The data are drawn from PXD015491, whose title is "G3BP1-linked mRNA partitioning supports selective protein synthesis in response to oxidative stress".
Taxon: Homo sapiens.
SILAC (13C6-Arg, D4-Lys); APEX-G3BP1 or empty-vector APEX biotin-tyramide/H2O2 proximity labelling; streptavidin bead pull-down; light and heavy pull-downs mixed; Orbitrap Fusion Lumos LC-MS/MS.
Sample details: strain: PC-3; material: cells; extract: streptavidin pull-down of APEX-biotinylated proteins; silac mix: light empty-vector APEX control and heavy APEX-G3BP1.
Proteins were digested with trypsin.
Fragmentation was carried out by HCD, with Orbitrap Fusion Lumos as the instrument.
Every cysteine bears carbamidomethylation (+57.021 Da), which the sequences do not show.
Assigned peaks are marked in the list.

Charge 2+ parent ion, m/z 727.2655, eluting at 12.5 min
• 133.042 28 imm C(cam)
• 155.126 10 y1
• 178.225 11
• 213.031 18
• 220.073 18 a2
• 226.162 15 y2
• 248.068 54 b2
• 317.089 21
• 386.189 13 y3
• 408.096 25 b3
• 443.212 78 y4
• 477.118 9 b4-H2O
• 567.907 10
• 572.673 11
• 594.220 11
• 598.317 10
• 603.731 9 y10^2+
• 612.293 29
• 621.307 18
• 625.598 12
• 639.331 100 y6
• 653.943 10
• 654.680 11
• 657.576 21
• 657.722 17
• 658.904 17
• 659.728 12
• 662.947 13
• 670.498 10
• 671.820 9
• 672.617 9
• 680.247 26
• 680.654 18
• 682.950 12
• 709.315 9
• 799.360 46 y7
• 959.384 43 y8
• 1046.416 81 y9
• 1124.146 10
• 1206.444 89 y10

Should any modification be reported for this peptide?
Yes. Reportable: a heavy SILAC label on K12.

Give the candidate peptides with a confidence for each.
SCCSCCPVGCAK[Label:13C(6)15N(2)]
Reliability: very high, 99%

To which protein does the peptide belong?
Metallothionein-2 (MT2A, P02795), residues 32 to 43; the same sequence is also encoded elsewhere (other genes: 4).

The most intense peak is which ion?
That's y6 at m/z 639.331, in other words the last 6 residues (PVGCAK), charge 1+.